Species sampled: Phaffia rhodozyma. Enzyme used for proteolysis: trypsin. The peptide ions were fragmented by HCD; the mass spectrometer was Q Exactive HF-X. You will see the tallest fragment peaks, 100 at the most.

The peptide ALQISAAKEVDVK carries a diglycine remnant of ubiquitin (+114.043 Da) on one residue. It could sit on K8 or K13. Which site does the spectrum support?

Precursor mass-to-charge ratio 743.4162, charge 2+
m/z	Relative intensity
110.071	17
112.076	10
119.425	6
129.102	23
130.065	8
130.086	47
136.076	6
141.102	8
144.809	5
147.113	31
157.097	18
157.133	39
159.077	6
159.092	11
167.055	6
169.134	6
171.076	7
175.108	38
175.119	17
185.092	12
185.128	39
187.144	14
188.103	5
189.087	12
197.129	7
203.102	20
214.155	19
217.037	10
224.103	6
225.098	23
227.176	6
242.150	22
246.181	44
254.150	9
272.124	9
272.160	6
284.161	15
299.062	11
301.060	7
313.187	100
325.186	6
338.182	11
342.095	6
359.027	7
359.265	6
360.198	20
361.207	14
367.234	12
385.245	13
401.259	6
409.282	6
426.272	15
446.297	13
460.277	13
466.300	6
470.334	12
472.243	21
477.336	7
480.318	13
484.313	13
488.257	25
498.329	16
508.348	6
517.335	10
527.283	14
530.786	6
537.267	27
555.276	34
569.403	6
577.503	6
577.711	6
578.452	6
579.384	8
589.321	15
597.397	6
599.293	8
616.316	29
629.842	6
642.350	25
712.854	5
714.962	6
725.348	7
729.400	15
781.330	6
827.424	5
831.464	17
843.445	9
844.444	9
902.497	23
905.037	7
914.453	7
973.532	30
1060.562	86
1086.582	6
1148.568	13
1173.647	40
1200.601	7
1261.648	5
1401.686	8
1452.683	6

Modified at K8: ALQISAAK(+114.04)EVDVK. Putting the modification on K8 matches y1 at 147.113, y2 at 246.181 and y5 at 589.321; putting it on K13 does not.

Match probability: 99%
What each peak is:
m/z 147.113: y1
m/z 246.181: y2
m/z 361.207: y3
m/z 460.277: y4
m/z 589.321: y5
m/z 831.464: y6
m/z 902.497: y7
m/z 973.532: y8
m/z 1060.562: y9
m/z 530.786: y9^2+
m/z 1173.647: y10
m/z 185.128: b2
m/z 313.187: b3
m/z 426.272: b4
m/z 129.102: y1-H2O
m/z 130.086: y1-NH3
m/z 642.350: y11-H2O^2+
m/z 157.133: a2
m/z 254.150: int. ISA-H2O
m/z 272.160: int. ISA